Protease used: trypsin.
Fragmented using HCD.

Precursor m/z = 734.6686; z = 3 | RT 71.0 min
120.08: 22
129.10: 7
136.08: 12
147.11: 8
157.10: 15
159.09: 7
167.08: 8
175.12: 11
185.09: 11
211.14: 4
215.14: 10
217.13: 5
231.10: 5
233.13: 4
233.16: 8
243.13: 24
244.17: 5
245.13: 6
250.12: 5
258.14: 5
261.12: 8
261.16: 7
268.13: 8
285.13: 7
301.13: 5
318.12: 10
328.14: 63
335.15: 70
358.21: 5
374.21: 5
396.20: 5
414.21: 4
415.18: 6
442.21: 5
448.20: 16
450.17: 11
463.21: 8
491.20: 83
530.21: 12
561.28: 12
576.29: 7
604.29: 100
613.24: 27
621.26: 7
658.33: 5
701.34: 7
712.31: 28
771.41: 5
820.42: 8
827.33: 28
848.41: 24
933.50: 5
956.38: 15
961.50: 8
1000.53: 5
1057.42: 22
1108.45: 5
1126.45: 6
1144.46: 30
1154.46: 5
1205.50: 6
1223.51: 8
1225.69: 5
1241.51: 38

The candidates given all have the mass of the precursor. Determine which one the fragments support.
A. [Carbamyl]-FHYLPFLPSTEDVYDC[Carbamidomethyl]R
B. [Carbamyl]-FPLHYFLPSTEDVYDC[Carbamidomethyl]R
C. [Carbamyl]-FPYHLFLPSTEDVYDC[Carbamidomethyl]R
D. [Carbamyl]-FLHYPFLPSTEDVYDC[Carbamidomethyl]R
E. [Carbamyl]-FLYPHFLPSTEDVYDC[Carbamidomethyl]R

It's A: [Carbamyl]-FHYLPFLPSTEDVYDC[Carbamidomethyl]R. The b and y ions that match come to 17 for A, 14 for B, 14 for C, 15 for D and 14 for E.

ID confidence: near certain
Marked peaks: 175.12 (y1), 335.15 (y2), 450.17 (y3), 613.24 (y4), 712.31 (y5), 827.33 (y6), 956.38 (y7), 1057.42 (y8), 1144.46 (y9), 1241.51 (y10), 621.26 (y10^2+), 328.14 (b2), 491.20 (b3), 604.29 (b4), 701.34 (b5), 848.41 (b6), 961.50 (b7), 318.12 (y2-NH3), 1126.45 (y9-H2O), 463.21 (a3), 576.29 (a4), 933.50 (a7), 157.10 (int PS-CO), 167.08 (int PS-H2O), 185.09 (int PS), 211.14 (int LP), 217.13 (int PF-CO), 231.10 (int TE), 233.16 (int FL-CO), 245.13 (int PF), 261.16 (int FL), 301.13 (int HY), 358.21 (int LPF), 374.21 (int YLP), 414.21 (int HYL), 415.18 (int PSTE), 530.21 (int PSTED), 120.08 (imm. F), 136.08 (imm. Y)